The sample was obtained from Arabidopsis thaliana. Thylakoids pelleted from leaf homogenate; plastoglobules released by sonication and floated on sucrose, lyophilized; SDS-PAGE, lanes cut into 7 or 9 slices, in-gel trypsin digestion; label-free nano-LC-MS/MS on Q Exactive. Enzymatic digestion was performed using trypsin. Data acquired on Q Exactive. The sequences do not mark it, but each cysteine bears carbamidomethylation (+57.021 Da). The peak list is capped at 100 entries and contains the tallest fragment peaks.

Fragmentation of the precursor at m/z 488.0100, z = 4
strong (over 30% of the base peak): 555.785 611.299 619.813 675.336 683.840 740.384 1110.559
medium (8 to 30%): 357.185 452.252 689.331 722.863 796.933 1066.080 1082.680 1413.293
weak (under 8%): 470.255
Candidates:
  LENLLQQGSKDRDFSAK (0.90)
Formula: C83H137N25O29
Theoretical neutral mass: 1948.0014 Da
Precursor mass error: +4.9 ppm
Intensity explained: 83%
Identified fragments: {"740.384": "y13++", "675.336": "y12-NH3++", "683.840": "y12++", "611.299": "y11-NH3++", "619.813": "y11++", "1110.559": "y10", "555.785": "y10++", "452.252": "y4", "796.933": "y14++"}